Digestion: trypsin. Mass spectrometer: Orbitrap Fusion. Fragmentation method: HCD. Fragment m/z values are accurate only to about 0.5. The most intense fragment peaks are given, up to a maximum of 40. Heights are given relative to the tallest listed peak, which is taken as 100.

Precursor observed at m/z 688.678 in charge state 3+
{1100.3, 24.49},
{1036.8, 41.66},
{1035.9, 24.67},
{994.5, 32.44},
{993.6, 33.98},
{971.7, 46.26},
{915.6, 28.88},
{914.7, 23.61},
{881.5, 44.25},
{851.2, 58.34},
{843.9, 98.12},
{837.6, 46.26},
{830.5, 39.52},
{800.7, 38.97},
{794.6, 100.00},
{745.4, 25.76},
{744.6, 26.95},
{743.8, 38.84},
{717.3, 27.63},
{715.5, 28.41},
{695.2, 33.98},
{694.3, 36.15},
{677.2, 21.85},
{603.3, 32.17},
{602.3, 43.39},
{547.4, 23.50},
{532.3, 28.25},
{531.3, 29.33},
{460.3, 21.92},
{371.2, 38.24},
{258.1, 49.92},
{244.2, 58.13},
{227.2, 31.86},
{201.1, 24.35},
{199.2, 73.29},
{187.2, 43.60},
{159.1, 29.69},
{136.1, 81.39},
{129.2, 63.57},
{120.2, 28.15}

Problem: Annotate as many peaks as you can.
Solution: 244.2 y2, 187.2 y3 2+, 460.3 y4, 531.3 y5, 602.3 y6, 715.5 y7, 830.5 y8, 993.6 y9, 258.1 b2, 371.2 b3, 129.2 y1-H2O, 717.3 y13-H2O 2+, 837.6 b15-H2O 2+, 136.1 immonium Y, 159.1 immonium W

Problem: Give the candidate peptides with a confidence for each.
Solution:
1. AWLLEEESLYDLAASEPK (99%)

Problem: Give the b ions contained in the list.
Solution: b2 and b3.

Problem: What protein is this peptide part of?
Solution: PDZ domain-containing protein 4 (Pdzd4, Q9QY39), residues 437 to 454.